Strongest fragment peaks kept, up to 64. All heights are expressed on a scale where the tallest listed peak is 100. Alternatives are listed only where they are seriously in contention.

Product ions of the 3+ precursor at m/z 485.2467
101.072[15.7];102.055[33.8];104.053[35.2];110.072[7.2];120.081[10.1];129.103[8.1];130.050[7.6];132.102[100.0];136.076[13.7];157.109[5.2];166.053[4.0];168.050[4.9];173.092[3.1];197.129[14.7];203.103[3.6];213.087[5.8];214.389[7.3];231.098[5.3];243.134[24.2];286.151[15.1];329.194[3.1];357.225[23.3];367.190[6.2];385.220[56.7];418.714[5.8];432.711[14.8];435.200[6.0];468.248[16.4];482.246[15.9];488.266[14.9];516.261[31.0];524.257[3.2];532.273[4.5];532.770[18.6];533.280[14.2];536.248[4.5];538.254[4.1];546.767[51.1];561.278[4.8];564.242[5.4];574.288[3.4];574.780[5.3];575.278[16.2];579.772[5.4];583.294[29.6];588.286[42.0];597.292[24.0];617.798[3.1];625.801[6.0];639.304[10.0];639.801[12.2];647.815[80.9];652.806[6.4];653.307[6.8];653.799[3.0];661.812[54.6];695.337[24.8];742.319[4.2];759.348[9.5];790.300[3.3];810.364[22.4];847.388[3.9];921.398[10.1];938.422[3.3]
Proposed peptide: REYRQMVETEL
Probability: 0.90
Precursor mass error: +10.4 ppm | Matched intensity: 47% | Bond coverage: 7 of 10 | Taxon: Homo sapiens | Residues the ladder does not order: R1-E2, Y3-Q5
Identified fragments:
imm. Q 101.072
imm. E 102.055
imm. M 104.053
y(1) 132.102
imm. Y 136.076
int ET-CO 203.103
int ET-H2O 213.087
int ET 231.098
y(2)-H2O 243.134
b(2) 286.151
b(5)²⁺ 367.190
b(6)²⁺ 432.711
b(7)²⁺ 482.246
b(8)-NH3²⁺ 538.254
b(8)²⁺ 546.767
b(4)-NH3 588.286
b(9)²⁺ 597.292
b(10)-H2O²⁺ 652.806
b(10)-H2O²⁺ iso1 653.307
b(10)²⁺ 661.812
b(6)-NH3 847.388

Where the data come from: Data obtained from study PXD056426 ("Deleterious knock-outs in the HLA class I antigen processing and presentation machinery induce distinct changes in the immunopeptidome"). The sample was prepared from Homo sapiens. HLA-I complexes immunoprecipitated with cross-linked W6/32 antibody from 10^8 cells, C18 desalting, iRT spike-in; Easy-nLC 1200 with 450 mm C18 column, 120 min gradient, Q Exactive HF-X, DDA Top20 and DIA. Sample conditions: strain: HAP1; material: cultured cells; extract: HLA class I immunopeptides (W6/32 immunoprecipitation). Protease: none. How were the ions fragmented? By HCD.